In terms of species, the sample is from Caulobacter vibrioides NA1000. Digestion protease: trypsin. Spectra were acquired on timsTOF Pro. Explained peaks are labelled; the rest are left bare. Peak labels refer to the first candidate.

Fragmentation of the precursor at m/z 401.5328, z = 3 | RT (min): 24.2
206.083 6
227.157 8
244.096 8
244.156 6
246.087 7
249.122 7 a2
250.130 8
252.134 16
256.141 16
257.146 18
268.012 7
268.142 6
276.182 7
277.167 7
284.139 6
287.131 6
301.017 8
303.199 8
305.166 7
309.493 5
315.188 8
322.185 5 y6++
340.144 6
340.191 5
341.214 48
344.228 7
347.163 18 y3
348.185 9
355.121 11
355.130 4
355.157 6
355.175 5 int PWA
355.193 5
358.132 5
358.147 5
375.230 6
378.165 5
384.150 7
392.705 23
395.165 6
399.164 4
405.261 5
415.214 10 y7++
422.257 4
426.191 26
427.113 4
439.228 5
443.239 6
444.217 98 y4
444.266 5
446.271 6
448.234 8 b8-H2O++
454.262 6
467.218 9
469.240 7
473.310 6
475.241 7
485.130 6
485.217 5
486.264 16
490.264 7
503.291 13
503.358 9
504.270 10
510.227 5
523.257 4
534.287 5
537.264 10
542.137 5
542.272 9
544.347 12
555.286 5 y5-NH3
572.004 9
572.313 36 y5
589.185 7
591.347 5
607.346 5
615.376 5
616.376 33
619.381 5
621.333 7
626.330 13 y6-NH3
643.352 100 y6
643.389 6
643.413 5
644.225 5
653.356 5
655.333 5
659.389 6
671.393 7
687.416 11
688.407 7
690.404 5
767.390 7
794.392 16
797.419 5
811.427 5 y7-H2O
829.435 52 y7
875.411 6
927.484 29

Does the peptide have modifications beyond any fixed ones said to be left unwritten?
The answer is no.

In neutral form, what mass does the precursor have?
With 1.00728 as the proton mass, (m/z − 1.00728) × 3 = 1201.577 Da.

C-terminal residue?
R, that is, arginine.

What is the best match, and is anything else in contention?
FEPWAKPGDR
Reliability: 95%

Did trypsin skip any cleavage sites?
None were missed.

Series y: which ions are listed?
y3, y4, y5, y6 and y7.